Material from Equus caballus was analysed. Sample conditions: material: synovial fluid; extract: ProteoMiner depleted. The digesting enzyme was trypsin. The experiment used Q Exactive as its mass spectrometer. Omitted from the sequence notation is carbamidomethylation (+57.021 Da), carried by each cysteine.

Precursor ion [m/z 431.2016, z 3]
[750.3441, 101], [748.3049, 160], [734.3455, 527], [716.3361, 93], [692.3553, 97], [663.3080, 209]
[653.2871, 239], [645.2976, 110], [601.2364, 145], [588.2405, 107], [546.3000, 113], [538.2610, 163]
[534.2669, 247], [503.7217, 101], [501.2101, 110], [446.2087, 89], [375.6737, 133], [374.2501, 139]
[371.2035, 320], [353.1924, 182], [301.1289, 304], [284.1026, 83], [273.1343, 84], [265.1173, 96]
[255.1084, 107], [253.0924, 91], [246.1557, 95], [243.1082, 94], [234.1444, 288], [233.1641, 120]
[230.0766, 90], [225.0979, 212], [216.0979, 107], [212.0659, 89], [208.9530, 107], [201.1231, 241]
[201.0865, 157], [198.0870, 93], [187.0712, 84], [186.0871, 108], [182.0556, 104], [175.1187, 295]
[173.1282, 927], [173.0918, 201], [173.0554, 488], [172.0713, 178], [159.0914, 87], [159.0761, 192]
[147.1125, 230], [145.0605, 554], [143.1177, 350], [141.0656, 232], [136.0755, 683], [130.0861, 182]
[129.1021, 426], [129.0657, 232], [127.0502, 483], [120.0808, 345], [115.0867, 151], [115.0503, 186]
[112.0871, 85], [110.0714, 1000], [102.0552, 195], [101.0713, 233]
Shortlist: {"DGGGASLAEYHSK": "99%"}
Chemical formula: C54H82N16O21
Monoisotopic mass: 1290.5840 Da
Precursor error: -0.8 ppm
Explained intensity: 47%
Backbone bonds with an ion: 8 of 12
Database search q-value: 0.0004
From protein: Apolipoprotein A-I (APOA1, A0A9L0RR06)
Position in protein: 191-203
Measured neutral mass: 1290.583 Da
Annotated peaks: [(102.0552, "immonium E"), (110.0714, "immonium H"), (129.1021, "y1-H2O"), (130.0861, "y1-NH3"), (136.0755, "immonium Y"), (145.0605, "a2"), (147.1125, "y1"), (172.0713, "internal GGG"), (173.0554, "b2"), (186.0871, "internal GGA"), (198.0870, "internal GAS-H2O"), (212.0659, "b3-H2O"), (216.0979, "internal GAS"), (230.0766, "b3"), (234.1444, "y2"), (243.1082, "internal GGGA"), (353.1924, "y3-H2O"), (371.2035, "y3"), (501.2101, "internal AEYH"), (534.2669, "y4"), (645.2976, "y5-H2O"), (663.3080, "y5"), (716.3361, "y6-H2O"), (734.3455, "y6")]